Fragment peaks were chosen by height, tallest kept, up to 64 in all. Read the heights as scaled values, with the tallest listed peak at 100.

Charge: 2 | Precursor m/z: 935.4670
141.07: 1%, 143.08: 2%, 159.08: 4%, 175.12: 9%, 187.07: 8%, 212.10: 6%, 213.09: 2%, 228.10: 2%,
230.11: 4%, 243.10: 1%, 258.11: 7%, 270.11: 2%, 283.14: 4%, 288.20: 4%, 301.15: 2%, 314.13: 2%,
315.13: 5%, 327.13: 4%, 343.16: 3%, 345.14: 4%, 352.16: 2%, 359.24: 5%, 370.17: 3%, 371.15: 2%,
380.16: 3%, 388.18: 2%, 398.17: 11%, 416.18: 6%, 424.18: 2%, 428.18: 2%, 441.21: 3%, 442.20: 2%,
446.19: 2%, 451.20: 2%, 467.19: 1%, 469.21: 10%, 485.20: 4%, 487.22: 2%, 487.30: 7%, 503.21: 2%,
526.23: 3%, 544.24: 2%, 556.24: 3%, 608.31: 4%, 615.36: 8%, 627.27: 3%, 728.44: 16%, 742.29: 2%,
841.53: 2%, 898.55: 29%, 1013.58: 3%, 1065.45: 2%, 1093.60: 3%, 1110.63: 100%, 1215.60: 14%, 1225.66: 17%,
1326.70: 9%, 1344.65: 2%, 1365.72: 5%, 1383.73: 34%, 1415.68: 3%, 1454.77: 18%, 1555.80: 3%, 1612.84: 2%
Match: DAAGTAGTDPDGILQQAIR
How sure: 99%
Modifications: none
Formula: C77H128N24O30
Calculated monoisotopic mass: 1868.9228 Da
Mass error: -1.8 ppm
Bond coverage: 17 of 18
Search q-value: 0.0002
Protein match: Delta-aminolevulinic acid dehydratase (hemB, A0ABY3Z387)
Taxon: Streptomyces rimosus
Residues the ladder does not order: D1-A2
Matched peaks:
  143.08 int. AA
  159.08 a2
  175.12 y1
  187.07 b2
  213.09 int. DP
  230.11 a3
  258.11 b3
  270.11 int. PDG
  288.20 y2
  301.15 int. AAGT
  314.13 int. TDP
  315.13 b4
  345.14 int. AGTD
  359.24 y3
  371.15 int. GTDP
  388.18 a5
  398.17 b5-H2O
  416.18 b5
  469.21 b6-H2O
  487.22 b6
  487.30 y4
  526.23 b7-H2O
  544.24 b7
  615.36 y5
  627.27 b8-H2O
  728.44 y6
  841.53 y7
  898.55 y8
  1013.58 y9
  1093.60 y10-NH3
  1110.63 y10
  1225.66 y11
  1326.70 y12
  1365.72 y13-H2O
  1383.73 y13
  1454.77 y14
  1555.80 y15
  1612.84 y16

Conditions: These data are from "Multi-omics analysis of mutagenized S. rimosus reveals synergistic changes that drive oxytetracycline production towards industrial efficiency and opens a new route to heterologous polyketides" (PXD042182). This one is from Streptomyces rimosus subsp. rimosus. The peptides result from digestion with trypsin. Instrument: Q Exactive HF. Note that fragments of known charge are reported as if singly charged.